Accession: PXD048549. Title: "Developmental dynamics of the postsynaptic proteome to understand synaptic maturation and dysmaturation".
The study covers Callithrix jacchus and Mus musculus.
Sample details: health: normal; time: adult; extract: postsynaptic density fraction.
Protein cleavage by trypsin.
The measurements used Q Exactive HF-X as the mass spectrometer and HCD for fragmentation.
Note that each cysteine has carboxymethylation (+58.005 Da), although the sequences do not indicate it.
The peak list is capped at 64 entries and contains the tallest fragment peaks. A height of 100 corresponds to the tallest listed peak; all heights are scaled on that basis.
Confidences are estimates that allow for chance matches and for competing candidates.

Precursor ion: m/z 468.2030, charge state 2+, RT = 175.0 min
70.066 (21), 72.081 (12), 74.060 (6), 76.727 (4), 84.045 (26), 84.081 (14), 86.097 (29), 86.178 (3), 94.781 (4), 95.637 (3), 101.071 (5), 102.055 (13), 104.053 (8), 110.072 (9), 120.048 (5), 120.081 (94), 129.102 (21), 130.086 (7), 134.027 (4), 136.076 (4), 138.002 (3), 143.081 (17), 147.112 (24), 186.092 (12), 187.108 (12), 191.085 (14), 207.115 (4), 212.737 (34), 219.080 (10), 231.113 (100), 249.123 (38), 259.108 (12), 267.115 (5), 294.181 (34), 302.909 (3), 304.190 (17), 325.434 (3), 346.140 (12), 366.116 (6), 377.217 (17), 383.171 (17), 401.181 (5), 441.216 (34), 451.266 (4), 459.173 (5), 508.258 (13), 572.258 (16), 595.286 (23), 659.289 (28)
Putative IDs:
- EFSMM[Oxidation]FK (confidence 95%)
Modifications: oxidation on M5
Mass error: -1.5 ppm
Matched intensity: 54%
Observed mass: 934.391 Da
Order not fixed by the main ion series: E1-F2
Fragment matches: immonium E-18 = 84.05, immonium K-17 = 84.08, a1 = 102.06, immonium M = 104.05, immonium F = 120.08, y1-18 = 129.10, y1-17 = 130.09, y1 = 147.11, a2 = 249.12, b2-18 = 259.11, y2 = 294.18, b3-18 = 346.14, internal SMM[Oxidation] = 366.12, y3-64 = 377.22, y3 = 441.22, y4-64 = 508.26, y4 = 572.26, y5-64 = 595.29, y5 = 659.29